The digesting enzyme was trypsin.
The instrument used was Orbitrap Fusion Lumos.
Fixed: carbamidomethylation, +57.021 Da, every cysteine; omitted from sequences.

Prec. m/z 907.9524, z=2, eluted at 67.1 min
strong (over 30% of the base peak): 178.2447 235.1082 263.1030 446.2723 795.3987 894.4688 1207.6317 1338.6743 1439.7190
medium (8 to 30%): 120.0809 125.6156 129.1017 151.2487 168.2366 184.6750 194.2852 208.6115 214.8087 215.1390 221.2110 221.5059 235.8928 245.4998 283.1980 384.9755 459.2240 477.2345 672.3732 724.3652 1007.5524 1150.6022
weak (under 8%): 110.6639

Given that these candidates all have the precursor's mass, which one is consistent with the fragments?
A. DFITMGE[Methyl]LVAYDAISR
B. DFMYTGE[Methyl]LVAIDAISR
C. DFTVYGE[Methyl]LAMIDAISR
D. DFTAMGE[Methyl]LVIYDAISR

Answer: A

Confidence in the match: 90%
Ions assigned: 120.08: F immonium, 215.14: internal-IT, 235.11: a2, 263.10: b2, 446.27: y4, 459.22: b4-H2O, 477.23: b4, 724.37: y6, 795.40: y7, 894.47: y8, 1007.55: y9, 1150.60: y10, 1207.63: y11, 1338.67: y12, 1439.72: y13